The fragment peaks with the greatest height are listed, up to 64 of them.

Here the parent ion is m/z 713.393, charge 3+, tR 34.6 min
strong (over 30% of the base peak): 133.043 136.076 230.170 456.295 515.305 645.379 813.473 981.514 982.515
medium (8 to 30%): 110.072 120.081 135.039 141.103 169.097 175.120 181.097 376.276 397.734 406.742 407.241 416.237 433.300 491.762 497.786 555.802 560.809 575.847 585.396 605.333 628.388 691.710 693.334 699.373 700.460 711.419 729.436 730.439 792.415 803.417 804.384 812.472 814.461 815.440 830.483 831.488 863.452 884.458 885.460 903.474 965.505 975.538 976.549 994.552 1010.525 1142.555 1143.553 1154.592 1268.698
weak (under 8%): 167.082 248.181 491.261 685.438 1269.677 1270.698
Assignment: [TMT6plex]-GHFGPINSVAFHPDGK[TMT6plex]
Est. probability: 0.90
Modified residues: a TMT 6/10/11-plex tag on the N-terminus and a TMT 6/10/11-plex tag on K16
Source protein: Eukaryotic translation initiation factor 3 subunit I (Eif3i, B0BNA7)
Location: 283-298
Precursor neutral mass: 2137.157 Da
Order not fixed by the main ion series: G1-A10, F11-H12, P13-D14
What each peak is: 110.07 [immonium H]; 120.08 [immonium F]; 230.17 [tag ion]; 376.28 [y1]; 433.30 [y2]; 491.76 [y7-H2O++]; 560.81 [b9-H2O++]; 605.33 [b10++]; 645.38 [y4]; 982.52 [y7-H2O]
Probably mixed in: [TMT6plex]-GEVITTYC[Carbamidomethyl]PANNEPIAR, 3+, precursor 712.03. Ions: 175.12 [y1]; 416.24 [b2]; 456.30 [y4]; 515.31 [b3]; 628.39 [b4]; 729.44 [b5]; 830.48 [b6]; 884.46 [y8]; 981.51 [y9]

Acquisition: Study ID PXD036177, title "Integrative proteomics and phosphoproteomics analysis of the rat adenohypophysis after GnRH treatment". Origin (species): Rattus norvegicus. Recorded for this sample: material: adenohypophysis; multiplexed conditions: negative control and GnRH (gonadorelin) treated. Digestion enzyme: trypsin. Measured on Q Exactive HF (HCD).